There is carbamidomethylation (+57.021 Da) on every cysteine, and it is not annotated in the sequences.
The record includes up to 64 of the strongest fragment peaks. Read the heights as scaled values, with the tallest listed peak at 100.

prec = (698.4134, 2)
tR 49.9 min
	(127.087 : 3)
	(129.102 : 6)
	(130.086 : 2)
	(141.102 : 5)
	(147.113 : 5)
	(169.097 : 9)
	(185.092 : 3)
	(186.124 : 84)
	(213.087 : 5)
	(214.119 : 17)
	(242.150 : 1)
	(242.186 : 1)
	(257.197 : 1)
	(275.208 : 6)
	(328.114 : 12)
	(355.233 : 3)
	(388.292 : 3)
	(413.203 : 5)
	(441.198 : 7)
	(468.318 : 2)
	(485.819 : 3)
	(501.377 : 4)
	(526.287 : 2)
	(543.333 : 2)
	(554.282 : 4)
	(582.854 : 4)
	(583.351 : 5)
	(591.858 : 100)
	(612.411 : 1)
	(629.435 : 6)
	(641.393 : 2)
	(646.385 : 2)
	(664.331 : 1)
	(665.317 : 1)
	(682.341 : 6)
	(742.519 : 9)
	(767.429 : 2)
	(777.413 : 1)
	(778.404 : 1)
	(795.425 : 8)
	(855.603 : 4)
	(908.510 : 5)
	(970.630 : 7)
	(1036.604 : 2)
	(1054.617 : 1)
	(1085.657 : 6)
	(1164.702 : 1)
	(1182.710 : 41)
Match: NVPDDILQLLKK - secure
Mods: none | Elemental formula: C63H110N16O19 | Monoisotopic mass: 1394.8133 Da | Precursor mass error: -0.8 ppm | Matched intensity: 88% | Cleavages seen: 11 of 11
Peak annotations:
mz,ion
147.113,y(1)
275.208,y(2)
388.292,y(3)
501.377,y(4)
629.435,y(5)
742.519,y(6)
855.603,y(7)
970.630,y(8)
485.819,y(8)^2
1085.657,y(9)
543.333,y(9)^2
1182.710,y(10)
591.858,y(10)^2
641.393,y(11)^2
214.119,b(2)
129.102,y(1)-H2O
130.086,y(1)-NH3
257.197,y(2)-H2O
612.411,y(5)-NH3
1164.702,y(10)-H2O
582.854,y(10)-H2O^2
583.351,y(10)-NH3^2
186.124,a(2)
185.092,internal-PD-CO
213.087,internal-PD
242.150,internal-LQ
242.186,internal-LK
328.114,internal-PDD
355.233,internal-ILQ
441.198,internal-PDDI
468.318,internal-ILQL
554.282,internal-PDDIL
682.341,internal-PDDILQ

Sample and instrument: Experimental condition: run type: standard. Fragmented using HCD. Origin: chemical peptide synthesis.